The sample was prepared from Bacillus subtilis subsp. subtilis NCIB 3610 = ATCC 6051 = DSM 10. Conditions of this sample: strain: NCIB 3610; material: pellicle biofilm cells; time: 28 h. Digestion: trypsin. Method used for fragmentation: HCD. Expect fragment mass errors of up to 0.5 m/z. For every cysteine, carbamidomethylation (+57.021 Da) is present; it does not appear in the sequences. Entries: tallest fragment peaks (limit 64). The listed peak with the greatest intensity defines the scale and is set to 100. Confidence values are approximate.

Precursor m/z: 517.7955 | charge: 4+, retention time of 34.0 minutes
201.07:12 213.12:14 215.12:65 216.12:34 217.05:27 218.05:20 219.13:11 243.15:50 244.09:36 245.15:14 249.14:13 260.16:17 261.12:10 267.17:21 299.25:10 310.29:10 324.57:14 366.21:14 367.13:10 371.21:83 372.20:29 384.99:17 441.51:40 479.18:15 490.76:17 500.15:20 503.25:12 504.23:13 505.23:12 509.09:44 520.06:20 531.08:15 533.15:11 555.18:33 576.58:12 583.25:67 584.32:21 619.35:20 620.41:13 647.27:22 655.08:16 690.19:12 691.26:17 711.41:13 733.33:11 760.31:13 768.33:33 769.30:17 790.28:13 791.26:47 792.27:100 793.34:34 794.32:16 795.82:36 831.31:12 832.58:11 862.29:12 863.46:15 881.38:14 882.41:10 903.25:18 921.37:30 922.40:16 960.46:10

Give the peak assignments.
371.21 -> y3+, 583.25 -> y5+, 768.33 -> y7+, 881.38 -> y8+, 441.51 -> y8++, 555.18 -> y11++, 655.08 -> y13++, 795.82 -> y16++, 213.12 -> b2+, 479.18 -> b4+, 647.27 -> b6+, 760.31 -> b7+, 831.31 -> b8+, 960.46 -> b9+, 792.27 -> b16++, 863.46 -> y8-H2O+, 711.41 -> y6+ or y14++, 372.20 -> y3+ iso1, 584.32 -> y5+ iso1, 769.30 -> y7+ iso1, 882.41 -> y8+ iso1

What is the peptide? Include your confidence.
LVEHPAIAEAGVIGKPDPVR, 99%